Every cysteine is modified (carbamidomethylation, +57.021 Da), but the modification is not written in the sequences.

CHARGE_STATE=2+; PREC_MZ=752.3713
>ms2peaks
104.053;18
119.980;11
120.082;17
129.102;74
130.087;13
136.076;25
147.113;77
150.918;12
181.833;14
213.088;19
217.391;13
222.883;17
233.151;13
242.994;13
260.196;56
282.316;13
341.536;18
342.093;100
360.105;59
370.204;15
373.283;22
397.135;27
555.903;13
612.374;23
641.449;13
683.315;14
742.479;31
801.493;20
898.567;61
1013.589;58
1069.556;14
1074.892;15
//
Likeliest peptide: EDDMDGVIQQILK
P(correct): 99%
Modifications: none; Mass error: -0.4 ppm; Cleavages seen: 7 of 12; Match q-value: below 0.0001; Protein's organism: Nitrososphaera viennensis; Precursor neutral mass: 1502.728 Da
Labelled peaks: 104.053 is M immonium, 129.102 is y1-H2O, 130.087 is y1-NH3, 147.113 is y1, 260.196 is y2, 342.093 is b3-H2O, 360.105 is b3, 373.283 is y3, 612.374 is y5-NH3, 742.479 is y6, 898.567 is y8, 1013.589 is y9

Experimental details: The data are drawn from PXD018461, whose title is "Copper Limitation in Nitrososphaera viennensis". The sample material stems from Nitrososphaera viennensis EN76. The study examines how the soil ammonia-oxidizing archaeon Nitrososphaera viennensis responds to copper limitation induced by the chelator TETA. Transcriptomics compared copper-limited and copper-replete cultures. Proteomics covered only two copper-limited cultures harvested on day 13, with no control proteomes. Recorded for this sample: strain: EN76; material: cells; treatment: copper limitation (TETA chelator); time: 13 days; extract: TRIzol protein extract. The digest was prepared with trypsin. Instrument: Q Exactive Plus. The peak lists were processed by MaxQuant, which moves fragments of known charge to their 1+ m/z.